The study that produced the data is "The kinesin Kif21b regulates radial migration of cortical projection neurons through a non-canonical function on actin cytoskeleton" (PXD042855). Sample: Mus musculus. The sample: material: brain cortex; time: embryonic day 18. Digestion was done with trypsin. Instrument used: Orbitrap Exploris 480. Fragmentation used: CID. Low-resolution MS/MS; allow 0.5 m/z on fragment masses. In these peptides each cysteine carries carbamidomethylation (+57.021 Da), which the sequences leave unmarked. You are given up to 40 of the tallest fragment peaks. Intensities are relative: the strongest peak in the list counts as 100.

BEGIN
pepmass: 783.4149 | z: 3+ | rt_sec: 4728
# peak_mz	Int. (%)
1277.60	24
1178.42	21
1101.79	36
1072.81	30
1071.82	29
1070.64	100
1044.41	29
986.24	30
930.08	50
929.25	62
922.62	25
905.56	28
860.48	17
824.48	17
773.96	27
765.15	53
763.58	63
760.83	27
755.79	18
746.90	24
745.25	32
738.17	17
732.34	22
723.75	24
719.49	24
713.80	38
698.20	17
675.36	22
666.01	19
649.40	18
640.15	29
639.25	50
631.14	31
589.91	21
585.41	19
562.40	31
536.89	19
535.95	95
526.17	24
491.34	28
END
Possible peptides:
1. NFYGGNGIVGAQVPLGAGIALACK selected as M+1, high
Modified residues: only the fixed ones | Formula: C105H167N29O30S | Cleavages seen: 9 of 23 | Species: Mus musculus | Order not shown by the fragments: N1-V9, G10-A11, P14-L15, G16-A17, L21-K24
Interpreted peaks:
1070.64: y11
535.95: y11^2
929.25: b20^2
639.25: b13^2
713.80: y15^2
562.40: y5
1071.82: y11 iso1
491.34: y4
922.62: b9
1277.60: b13
732.34: y7
675.36: y6
589.91: b12^2
585.41: y12^2
649.40: y13^2
860.48: y9